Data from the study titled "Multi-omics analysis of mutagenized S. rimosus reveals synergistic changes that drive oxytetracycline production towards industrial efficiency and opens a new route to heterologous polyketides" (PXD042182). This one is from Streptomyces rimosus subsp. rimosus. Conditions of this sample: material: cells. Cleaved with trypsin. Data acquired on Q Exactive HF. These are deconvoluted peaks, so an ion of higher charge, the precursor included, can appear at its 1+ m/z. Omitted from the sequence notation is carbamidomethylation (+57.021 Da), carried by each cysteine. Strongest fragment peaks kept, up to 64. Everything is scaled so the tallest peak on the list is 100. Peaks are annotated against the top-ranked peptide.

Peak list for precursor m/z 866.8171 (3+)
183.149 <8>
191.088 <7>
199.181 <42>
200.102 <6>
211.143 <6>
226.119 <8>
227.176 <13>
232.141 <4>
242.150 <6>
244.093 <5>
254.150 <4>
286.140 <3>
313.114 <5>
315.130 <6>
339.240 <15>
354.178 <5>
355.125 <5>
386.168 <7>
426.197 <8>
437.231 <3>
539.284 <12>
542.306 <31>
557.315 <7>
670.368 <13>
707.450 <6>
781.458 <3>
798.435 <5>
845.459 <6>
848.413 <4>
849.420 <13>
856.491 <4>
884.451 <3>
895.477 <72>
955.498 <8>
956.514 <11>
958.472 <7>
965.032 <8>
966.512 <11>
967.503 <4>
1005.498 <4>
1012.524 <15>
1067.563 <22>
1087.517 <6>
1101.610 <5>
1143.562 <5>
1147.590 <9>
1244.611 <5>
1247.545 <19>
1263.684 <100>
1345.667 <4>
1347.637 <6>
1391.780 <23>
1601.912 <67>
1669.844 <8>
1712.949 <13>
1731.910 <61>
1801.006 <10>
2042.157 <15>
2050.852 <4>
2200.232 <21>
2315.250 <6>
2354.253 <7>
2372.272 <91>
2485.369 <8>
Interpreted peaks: 232.141 [y2 +GR]; 542.306 [y6]; 895.477 [y9 +PQQ]; 966.512 [y10 +A]; 1067.563 [y11 +T]; 1263.684 [y13 +PV]; 1391.780 [y14 +K]; 1601.912 [y16 +PI]; 2042.157 [y20]; 2200.232 [y22 +GT]; 2315.250 [y23 +D]; 2372.272 [y24 +G]; 2485.369 [y25 +L]; 227.176 [b2 +IL]; 798.435 [b8]; 1712.949 [y17-NH3]; 856.491 [y17-H2O 2+]; 2354.253 [y24-H2O]; 539.284 [b6-H2O]; 199.181 [a2]; 183.149 [int. PI-CO]; 200.102 [int. QA]; 211.143 [int. PI]; 226.119 [int. QP]; 242.150 [int. IQ]; 286.140 [int. LGD]; 339.240 [int. PIK]; 354.178 [int. PQQ]
Peptide call: ILGDGTIQAQPIKPVTAPQQPAAAGR
Confidence in the match: firm, 99%
Mods: none
Formula: C114H192N34O35
Theoretical neutral mass: 2597.4289 Da
Share of listed intensity explained: 67%
Source protein: Stage V sporulation protein D (spoVD, A0ABY3ZBL0)
Protein positions: 685-710
Organism: Streptomyces rimosus